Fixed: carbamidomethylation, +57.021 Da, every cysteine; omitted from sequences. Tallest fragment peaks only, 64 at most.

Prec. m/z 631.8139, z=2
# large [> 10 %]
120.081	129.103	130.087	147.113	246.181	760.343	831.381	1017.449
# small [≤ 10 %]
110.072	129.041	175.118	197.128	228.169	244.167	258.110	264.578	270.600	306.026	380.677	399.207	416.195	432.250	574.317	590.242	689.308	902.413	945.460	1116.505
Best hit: [Acetyl]-RMMEVAAADVK - toss-up
Assignments:
| m/z | ion |
|---|---|
| 129.103 | y1-H2O |
| 130.087 | y1-NH3 |
| 147.113 | y1 |
| 228.169 | y2-H2O |
| 246.181 | y2 |
| 258.110 | int. AAD |
| 380.677 | b6++ |
| 416.195 | b7++ |
| 432.250 | y4 |
| 574.317 | y6 |
| 590.242 | b4 |
| 689.308 | b5 |
| 760.343 | b6 |
| 831.381 | b7 |
| 902.413 | b8 |
| 1017.449 | b9 |
| 1116.505 | b10 |

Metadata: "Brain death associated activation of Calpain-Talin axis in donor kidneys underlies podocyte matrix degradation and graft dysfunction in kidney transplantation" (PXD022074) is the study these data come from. The sample is from Homo sapiens. The sample: run type: fraction series; material: kidney cortex biopsy, pooled; fraction: gel slice 13. Digestion protease: trypsin. Measurements were performed with Q Exactive HF as the instrument.